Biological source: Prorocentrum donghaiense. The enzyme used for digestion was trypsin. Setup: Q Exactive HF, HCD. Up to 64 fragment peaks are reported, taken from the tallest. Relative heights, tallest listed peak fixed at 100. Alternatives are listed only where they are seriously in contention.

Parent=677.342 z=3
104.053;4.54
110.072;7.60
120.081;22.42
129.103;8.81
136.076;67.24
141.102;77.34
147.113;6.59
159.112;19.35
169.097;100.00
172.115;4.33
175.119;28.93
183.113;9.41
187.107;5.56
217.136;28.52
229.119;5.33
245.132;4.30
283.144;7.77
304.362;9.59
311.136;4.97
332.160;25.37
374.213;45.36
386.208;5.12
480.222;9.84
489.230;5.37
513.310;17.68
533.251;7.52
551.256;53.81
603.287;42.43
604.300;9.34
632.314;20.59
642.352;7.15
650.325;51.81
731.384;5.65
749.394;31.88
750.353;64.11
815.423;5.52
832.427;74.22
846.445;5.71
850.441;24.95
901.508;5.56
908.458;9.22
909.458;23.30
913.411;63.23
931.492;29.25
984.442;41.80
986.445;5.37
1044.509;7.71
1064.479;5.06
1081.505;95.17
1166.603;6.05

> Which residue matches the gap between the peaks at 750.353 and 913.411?
The distance between the peaks is 163.058, which fits the residue mass of tyrosine (Y), 163.063.

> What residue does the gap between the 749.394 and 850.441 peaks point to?
Observed difference: 101.047. Matching residue: threonine (T). Residue mass: 101.048.

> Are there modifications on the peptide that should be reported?
None.

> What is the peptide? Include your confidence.
EVNHAVVTVPAYFNDAQR
ID confidence: 99%

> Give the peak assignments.
169.097 → int. PA
1081.505 → y9
141.102 → int. PA-CO
832.427 → b8-H2O
136.076 → imm. Y
750.353 → y6
913.411 → y7
551.256 → b5
650.325 → b6
374.213 → y3
603.287 → y5
984.442 → y8
749.394 → b7
931.492 → b9-H2O
175.119 → y1
332.160 → int. PAY
850.441 → b8
120.081 → imm. F
632.314 → b6-H2O
480.222 → b4
110.072 → imm. H
533.251 → b5-H2O
731.384 → b7-H2O
229.119 → b2
1064.479 → y9-NH3